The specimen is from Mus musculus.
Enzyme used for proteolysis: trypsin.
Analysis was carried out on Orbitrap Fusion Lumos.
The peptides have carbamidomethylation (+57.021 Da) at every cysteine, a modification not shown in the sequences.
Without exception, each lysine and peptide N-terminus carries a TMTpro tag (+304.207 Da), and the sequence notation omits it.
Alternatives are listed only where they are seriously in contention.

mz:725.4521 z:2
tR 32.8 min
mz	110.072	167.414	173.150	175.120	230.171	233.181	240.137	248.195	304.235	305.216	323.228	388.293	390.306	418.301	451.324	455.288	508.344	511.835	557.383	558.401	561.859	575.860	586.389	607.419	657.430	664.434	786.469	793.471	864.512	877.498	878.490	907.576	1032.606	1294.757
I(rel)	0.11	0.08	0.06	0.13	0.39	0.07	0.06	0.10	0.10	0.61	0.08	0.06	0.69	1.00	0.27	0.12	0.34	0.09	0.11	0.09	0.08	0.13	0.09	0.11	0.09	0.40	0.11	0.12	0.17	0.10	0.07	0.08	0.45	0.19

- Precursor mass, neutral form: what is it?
  A neutral mass of 1448.890 Da follows from (m/z − 1.00728) × 2.

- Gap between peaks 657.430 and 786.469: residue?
  The difference is 129.039, which corresponds to glutamate (E), residue mass 129.043.

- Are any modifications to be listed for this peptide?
  The answer is no.

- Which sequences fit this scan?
  * LPAAEGVGK | 99%

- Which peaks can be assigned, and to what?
  451.32 -> y1, 508.34 -> y2, 607.42 -> y3, 664.43 -> y4, 793.47 -> y5, 864.51 -> y6, 1032.61 -> y8, 418.30 -> b1, 586.39 -> b3, 657.43 -> b4, 786.47 -> b5, 390.31 -> a1, 558.40 -> a3, 240.14 -> internal-PAA, 305.22 -> whole tag